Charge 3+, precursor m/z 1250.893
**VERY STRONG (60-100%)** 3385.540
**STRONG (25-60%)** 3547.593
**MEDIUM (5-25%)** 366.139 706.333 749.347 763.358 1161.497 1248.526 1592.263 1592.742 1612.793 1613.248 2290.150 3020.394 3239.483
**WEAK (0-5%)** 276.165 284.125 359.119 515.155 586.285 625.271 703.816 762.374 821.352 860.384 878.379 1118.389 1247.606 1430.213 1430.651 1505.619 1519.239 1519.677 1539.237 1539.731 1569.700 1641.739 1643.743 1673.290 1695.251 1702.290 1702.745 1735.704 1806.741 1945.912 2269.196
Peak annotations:
mz,ion
276.165,y2
706.333,y6
821.352,y7
878.379,y8
1161.497,y11
1248.526,y12
1505.619,y14
1735.704,y16
1806.741,y17
359.119,b3
586.285,b5
749.347,b6
860.384,y8-H2O
703.816,b12-H2O 2+
1569.700,b13-H2O
284.125,int(PGE)
Possible identities:
* [+57.0215]-ADDKVYPGEQYTYMLLATEEQSPGEGDGNC[+57.0215]VTR 0.30

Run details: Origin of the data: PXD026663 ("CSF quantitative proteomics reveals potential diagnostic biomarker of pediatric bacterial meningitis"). Sampled organism(s): Homo sapiens. Sample conditions: material: cerebrospinal fluid. The digesting enzyme was trypsin. Measured on Q Exactive. Note that fragments of known charge are reported as if singly charged.